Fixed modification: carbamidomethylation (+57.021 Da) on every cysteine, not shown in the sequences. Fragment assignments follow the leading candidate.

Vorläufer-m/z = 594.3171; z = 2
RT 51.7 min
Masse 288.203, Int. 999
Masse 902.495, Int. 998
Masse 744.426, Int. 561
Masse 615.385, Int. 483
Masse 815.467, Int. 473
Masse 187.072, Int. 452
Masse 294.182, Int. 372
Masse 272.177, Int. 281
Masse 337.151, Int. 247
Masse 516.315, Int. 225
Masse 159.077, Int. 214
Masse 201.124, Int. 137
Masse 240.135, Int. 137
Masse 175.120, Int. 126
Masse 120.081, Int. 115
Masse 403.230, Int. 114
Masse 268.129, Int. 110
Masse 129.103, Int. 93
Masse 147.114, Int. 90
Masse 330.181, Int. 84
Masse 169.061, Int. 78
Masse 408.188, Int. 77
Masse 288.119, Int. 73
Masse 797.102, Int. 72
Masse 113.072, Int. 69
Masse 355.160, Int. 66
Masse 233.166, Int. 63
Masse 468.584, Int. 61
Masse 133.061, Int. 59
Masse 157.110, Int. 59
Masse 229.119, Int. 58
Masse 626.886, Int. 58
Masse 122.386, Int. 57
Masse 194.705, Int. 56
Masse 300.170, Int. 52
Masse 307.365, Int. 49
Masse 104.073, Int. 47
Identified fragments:
y1-H2O	157.110
a2	159.077
b2-H2O	169.061
y1	175.120
b2	187.072
int EV-CO	201.124
int EV	229.119
b3-H2O	268.129
int SAE	288.119
y2	288.203
b4-H2O	355.160
y3	403.230
y4	516.315
y5	615.385
y6	744.426
y7	815.467
y8	902.495
Proposed sequence: EGVSAEVIDLR (secure)
Formula: C50H86N14O19 | Calculated monoisotopic mass: 1186.6194 Da | Precursor error: +0.2 ppm | Matched intensity: 71% | Bond coverage: 9 of 10 | Measured neutral mass: 1186.620 Da

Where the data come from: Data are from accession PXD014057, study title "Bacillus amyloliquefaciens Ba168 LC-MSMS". The sample comes from Bacillus amyloliquefaciens. Recorded for this sample: strain: Ba168 (CGMCC 6462); material: culture supernatant proteins; medium: inorganic nitrogen medium (glucose, ammonium sulfate); time: 72 h; extract: ammonium sulfate precipitate, tryptic digest. Proteolysis: trypsin. The mass spectrometer used for acquisition was Q Exactive.